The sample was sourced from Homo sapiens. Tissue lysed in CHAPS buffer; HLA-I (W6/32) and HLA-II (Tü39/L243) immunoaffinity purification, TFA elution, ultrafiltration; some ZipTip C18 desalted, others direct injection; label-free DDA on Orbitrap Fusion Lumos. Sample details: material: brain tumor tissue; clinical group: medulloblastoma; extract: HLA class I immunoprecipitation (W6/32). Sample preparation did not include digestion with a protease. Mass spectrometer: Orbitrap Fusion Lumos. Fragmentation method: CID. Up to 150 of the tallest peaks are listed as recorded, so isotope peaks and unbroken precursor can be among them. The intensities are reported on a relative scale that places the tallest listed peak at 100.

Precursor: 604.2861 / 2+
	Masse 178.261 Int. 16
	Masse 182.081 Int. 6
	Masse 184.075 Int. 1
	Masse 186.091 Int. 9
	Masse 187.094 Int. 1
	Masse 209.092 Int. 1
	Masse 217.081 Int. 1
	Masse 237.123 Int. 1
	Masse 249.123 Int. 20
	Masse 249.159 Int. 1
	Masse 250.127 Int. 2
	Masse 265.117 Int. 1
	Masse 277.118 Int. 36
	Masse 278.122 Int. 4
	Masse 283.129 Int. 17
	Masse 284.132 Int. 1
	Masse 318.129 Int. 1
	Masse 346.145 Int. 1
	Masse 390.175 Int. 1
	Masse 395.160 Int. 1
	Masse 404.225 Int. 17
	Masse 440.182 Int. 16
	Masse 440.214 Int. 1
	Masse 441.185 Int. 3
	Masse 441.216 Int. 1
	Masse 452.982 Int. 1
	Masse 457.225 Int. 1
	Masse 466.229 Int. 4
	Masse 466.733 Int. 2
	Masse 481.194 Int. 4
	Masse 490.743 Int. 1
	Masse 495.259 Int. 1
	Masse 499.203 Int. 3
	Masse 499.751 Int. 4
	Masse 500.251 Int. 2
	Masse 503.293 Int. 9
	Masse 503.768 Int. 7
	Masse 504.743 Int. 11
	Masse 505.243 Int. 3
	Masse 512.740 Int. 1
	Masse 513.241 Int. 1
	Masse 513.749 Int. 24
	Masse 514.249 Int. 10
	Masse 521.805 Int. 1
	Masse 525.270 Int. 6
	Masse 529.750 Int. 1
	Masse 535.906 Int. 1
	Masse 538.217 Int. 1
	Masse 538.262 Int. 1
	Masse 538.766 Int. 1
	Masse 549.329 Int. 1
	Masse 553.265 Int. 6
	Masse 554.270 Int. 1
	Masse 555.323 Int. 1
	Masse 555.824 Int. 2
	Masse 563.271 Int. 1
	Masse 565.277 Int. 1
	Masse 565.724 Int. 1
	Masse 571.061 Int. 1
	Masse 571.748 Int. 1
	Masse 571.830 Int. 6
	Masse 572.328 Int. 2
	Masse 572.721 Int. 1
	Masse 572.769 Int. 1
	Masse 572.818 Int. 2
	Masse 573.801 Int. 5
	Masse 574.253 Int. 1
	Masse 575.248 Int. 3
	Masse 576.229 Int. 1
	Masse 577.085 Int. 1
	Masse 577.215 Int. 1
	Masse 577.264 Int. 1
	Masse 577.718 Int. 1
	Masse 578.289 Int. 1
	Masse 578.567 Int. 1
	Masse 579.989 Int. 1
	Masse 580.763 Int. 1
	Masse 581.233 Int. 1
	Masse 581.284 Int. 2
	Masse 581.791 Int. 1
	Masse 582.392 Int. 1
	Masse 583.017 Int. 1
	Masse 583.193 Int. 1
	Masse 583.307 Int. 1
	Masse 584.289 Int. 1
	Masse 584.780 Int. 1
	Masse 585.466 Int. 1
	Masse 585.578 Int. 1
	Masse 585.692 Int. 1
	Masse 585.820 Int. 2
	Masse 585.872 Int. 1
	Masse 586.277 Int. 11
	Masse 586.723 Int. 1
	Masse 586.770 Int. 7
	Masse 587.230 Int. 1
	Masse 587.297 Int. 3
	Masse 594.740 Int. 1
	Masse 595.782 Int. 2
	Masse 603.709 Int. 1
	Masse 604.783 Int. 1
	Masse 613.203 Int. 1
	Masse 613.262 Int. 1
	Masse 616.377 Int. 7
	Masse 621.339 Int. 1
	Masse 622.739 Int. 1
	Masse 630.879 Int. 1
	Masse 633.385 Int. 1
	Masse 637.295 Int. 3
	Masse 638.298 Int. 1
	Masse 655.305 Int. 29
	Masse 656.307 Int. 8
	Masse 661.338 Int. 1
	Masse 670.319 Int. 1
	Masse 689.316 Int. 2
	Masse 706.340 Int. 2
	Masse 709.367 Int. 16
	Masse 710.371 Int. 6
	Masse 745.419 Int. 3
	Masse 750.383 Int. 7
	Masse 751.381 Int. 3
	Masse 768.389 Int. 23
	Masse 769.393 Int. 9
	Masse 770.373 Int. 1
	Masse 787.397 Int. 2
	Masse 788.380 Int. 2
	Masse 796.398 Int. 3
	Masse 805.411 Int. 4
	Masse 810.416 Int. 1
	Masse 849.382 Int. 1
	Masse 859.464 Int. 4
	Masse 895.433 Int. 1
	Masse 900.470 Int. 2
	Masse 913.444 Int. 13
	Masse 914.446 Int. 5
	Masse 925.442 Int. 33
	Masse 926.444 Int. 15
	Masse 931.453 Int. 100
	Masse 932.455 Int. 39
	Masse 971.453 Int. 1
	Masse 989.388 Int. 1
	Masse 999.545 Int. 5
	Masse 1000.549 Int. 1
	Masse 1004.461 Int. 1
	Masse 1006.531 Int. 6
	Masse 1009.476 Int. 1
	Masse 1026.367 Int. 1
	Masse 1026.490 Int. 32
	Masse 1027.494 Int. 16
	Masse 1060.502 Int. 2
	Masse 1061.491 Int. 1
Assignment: FEYIRSETY
Est. probability: 99%
PTMs: none
Molecular formula: C56H78N12O18
Theoretical neutral mass: 1206.5557 Da
Precursor mass error: +1.6 ppm
Cleavages seen: 8 of 8
From protein: Ras suppressor protein 1 (RSU1, Q15404)
Residues: 234-242
Residues whose order the peaks leave open: none
Matched peaks:
* 931.453 = y7
* 932.455 = y7 iso1
* 277.118 = b2
* 925.442 = b7
* 1026.490 = b8
* 655.305 = y5
* 513.749 = b8++
* 768.389 = y6
* 249.123 = a2
* 283.129 = y2
* 440.182 = b3
* 1027.494 = b8 iso1
* 709.367 = b5
* 926.444 = b7 iso1
* 913.444 = y7-H2O
* 504.743 = b8-H2O++
* 514.249 = b8++ iso1
* 769.393 = y6 iso1
* 656.307 = y5 iso1
* 750.383 = y6-H2O
* 553.265 = b4
* 182.081 = y1
* 710.371 = b5 iso1
* 525.270 = a4
* 914.446 = y7-H2O iso1
* 481.194 = y4-H2O
* 466.229 = y7++
* 278.122 = b2 iso1
* 751.381 = y6-H2O iso1
* 505.243 = b8-H2O++ iso1
* 637.295 = y5-H2O
* 499.203 = y4
* 441.185 = b3 iso1
* 796.398 = b6
* 250.127 = a2 iso1
* 1060.502 = y8
* 466.733 = y7++ iso1
* 638.298 = y5-H2O iso1
* 217.081 = int. SE
* 265.117 = y2-H2O
* 318.129 = int. SET
* 284.132 = y2 iso1
* 457.225 = y7-H2O++
* 554.270 = b4 iso1
Looks chimeric with: TTFNELVTQR (2+, m/z 604.82): y3 404.225, y4 503.293, y5 616.377, b6 706.340, y6 745.419, b7 805.411, y7 859.464, y8 1006.531